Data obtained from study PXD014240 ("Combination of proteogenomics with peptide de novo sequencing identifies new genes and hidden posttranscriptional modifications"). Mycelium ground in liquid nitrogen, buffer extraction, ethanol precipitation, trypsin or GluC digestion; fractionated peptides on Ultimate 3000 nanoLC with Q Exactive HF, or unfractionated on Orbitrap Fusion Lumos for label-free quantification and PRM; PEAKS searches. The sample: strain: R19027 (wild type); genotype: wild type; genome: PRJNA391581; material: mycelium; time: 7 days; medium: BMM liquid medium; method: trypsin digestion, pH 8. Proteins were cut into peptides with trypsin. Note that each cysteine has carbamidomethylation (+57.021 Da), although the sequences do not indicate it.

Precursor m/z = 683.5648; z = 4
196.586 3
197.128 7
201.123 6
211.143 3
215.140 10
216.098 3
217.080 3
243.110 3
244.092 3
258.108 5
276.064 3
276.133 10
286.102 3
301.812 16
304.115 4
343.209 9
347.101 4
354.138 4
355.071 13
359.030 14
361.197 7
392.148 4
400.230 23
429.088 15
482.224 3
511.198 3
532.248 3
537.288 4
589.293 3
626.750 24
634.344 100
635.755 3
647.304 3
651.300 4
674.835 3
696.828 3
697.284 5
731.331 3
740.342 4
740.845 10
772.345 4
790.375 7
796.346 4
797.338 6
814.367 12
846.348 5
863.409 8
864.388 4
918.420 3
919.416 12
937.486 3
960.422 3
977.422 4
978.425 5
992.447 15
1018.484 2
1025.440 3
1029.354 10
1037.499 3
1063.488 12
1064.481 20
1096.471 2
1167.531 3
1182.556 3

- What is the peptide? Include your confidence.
  ISQQQDNYFQSTDLAENDPHGPAR
P(correct): 0.99
Next best: -

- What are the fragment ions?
  b2 201.123, internal SQ 216.098, internal TD 217.080, internal QD 244.092, internal FQ 276.133, internal STD-18 286.102, internal STD 304.115, y3 343.209, y4 400.230, y10(2+) 532.248, y5 537.288, y6 634.344, y13(2+) 696.828, y14-18(2+) 731.331, y14(2+) 740.342, b7-17 797.338, b7 814.367, y8 863.409, b8 977.422, y9 992.447, y10 1063.488

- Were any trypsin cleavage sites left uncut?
  No missed cleavages.

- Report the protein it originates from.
  Mid2 domain-containing protein (SMACR_00653, A0A8S8ZZ72), residues 282 to 305.

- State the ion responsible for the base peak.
  The annotation at m/z 634.344 is y6, which stands for the last 6 residues (PHGPAR), charge 1+.

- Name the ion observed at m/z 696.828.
  Assignment for m/z 696.828: y13(2+), i.e. the last 13 residues (TDLAENDPHGPAR), charge 2+.